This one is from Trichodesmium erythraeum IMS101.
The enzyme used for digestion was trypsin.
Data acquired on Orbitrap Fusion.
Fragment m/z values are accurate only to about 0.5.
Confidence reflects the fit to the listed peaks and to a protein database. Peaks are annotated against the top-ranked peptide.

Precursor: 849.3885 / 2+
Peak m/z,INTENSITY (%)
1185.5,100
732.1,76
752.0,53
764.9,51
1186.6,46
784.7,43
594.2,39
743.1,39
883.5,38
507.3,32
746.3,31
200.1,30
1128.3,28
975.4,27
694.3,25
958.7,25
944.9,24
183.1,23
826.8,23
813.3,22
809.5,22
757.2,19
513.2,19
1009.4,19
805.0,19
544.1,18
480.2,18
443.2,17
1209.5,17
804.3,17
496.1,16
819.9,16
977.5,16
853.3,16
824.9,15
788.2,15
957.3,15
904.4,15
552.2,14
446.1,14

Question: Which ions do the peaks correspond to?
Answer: y4 at 507.3 | y5 at 594.2 | y6 at 757.2 | y7 at 904.4 | y8 at 975.4 | y10 at 1185.5 | b2 at 200.1 | b5 at 513.2 | y8-18 at 957.3 | y14-18^2 at 805.0 | b2-17 at 183.1 | b5-17 at 496.1 | y10 13C at 1186.6

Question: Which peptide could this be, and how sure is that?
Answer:
1) AQANQPLAFYSGC[+57.0215]DR, 99%

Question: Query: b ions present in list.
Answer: b2 and b5.